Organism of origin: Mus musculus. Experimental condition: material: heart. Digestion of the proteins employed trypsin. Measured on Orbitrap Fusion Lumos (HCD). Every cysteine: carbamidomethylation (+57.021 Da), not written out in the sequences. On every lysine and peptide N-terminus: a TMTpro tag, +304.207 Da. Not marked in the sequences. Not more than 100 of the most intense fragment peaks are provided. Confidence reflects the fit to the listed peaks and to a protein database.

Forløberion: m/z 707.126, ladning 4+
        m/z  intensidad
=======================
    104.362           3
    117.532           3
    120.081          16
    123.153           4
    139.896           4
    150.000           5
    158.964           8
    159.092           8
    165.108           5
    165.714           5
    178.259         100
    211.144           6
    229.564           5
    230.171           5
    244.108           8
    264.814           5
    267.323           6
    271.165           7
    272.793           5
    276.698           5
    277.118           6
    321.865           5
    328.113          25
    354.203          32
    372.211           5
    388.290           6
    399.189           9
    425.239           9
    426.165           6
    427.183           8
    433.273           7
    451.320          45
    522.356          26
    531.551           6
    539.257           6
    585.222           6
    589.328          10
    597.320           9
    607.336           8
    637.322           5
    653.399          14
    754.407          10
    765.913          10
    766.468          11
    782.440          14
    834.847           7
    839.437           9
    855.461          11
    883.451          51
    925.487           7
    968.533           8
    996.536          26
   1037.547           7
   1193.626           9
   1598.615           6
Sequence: QSSFEIPDDVPLPAGWEMAK, high
Intensity explained: 50%
Cleavages seen: 11 of 19
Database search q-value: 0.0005
Species: Mus musculus
Fragment assignments: 120.081 = imm. F; 159.092 = imm. W; 211.144 = internal IP; 244.108 = internal GW; 277.118 = internal FE; 328.113 = internal PDD; 425.239 = internal DVPL; 427.183 = internal PDDV; 433.273 = b1; 451.320 = y1; 522.356 = y2; 589.328 = b3-H2O; 597.320 = y8^2+; 607.336 = b3; 637.322 = internal PDDVPL; 653.399 = y3; 754.407 = b4; 782.440 = y4; 883.451 = b5; 968.533 = y5; 996.536 = b6; 1193.626 = y8